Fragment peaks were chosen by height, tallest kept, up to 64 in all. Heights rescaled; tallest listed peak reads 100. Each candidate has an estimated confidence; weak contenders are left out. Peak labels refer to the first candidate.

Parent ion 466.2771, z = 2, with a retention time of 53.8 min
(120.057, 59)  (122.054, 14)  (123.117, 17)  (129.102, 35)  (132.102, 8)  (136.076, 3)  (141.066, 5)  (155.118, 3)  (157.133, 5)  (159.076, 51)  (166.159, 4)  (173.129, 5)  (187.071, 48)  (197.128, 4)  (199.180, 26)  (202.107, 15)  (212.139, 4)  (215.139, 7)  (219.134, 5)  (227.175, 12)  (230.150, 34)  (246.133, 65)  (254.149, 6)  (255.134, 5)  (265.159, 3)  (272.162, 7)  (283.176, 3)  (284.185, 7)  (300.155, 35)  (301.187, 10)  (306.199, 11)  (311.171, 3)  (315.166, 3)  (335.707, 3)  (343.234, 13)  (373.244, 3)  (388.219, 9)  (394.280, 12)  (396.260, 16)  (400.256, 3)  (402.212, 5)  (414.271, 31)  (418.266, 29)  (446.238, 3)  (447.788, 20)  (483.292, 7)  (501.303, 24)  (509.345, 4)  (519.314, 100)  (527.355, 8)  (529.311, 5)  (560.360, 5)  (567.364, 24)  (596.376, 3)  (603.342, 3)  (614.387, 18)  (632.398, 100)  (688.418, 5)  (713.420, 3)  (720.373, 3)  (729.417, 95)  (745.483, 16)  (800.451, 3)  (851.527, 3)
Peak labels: 132.102 (y1+), 219.134 (y2+), 418.266 (y4+), 519.314 (y5+), 632.398 (y6+), 745.483 (y7+), 373.244 (y7++), 187.071 (b2+), 300.155 (b3+), 713.420 (b7+), 800.451 (b8+), 400.256 (y4-H2O+), 501.303 (y5-H2O+), 614.387 (y6-H2O+), 159.076 (a2+), 272.162 (a3+), 197.128 (int. IT-H2O), 199.180 (int. II-CO), 212.139 (int. TK-H2O), 215.139 (int. IT), 227.175 (int. II), 230.150 (int. TK), 283.176 (int. TKA-H2O), 301.187 (int. TKA), 343.234 (int. ITK), 388.219 (int. TKAS), 414.271 (int. ITKA)
Match: DAIITKASI (prob. 99%)
Modifications: none; Elemental formula: C41H74N10O14; Theoretical neutral mass: 930.5386 Da; Mass error: +1.1 ppm; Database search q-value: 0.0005; Taxon: Homo sapiens; Residues whose order the peaks leave open: D1-A2, K6-A7

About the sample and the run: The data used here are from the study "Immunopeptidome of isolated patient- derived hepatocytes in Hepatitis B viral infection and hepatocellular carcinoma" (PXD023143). Sample organism: Homo sapiens. Recorded for this sample: extract: HLA-I bound peptides (immunoprecipitation). The peptides under study were measured in the absence of a protease digestion step. Mass spectrometer Orbitrap Fusion Lumos, fragmentation HCD.